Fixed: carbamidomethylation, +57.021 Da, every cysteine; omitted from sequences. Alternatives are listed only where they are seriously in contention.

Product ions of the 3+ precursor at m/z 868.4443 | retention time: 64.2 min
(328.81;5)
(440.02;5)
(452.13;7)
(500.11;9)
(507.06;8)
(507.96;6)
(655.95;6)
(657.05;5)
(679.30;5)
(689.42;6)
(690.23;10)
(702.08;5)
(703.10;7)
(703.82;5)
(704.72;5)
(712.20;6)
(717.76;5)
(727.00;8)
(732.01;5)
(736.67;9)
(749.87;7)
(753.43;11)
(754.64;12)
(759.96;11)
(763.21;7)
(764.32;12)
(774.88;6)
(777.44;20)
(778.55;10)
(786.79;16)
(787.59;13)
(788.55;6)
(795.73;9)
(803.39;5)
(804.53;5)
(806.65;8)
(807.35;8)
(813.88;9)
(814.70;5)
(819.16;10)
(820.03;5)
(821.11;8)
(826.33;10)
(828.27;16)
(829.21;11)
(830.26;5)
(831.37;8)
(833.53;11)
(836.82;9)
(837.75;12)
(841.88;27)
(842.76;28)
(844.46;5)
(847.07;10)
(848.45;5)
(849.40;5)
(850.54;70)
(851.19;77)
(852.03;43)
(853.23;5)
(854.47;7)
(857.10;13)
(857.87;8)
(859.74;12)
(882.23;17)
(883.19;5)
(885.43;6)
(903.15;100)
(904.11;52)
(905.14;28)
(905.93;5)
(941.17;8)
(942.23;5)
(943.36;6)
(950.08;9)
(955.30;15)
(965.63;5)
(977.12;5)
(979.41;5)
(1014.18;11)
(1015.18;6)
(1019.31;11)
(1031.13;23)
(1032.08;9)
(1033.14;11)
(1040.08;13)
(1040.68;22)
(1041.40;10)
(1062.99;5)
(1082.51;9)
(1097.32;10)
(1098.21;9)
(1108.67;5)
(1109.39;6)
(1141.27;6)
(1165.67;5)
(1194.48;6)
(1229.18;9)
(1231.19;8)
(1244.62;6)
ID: SKPETGEVIGVFQSLQPSDTDLGAK
Match confidence: 99%
Modified residues: none; Chemical formula: C113H183N29O41; Monoisotopic mass: 2602.3126 Da; Explained intensity: 33%; Backbone bonds with an ion: 9 of 24; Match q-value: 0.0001
Fragment annotation: 786.79 = b15 2+, 803.39 = y15 2+, 828.27 = b8, 829.21 = b8 iso1, 841.88 = b16-H2O 2+, 851.19 = b16 2+, 903.15 = y9, 904.11 = y9 iso1, 941.17 = b9, 942.23 = b9 iso1, 1014.18 = y10-NH3, 1015.18 = y10-NH3 iso1, 1031.13 = y10 or y20 2+, 1097.32 = b11, 1098.21 = b11 iso1, 1194.48 = y23 2+, 1229.18 = b24 2+, 1244.62 = b12

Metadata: Digestion protease: trypsin. The spectra were recorded with CID fragmentation. Fragment tolerance: 0.5 m/z.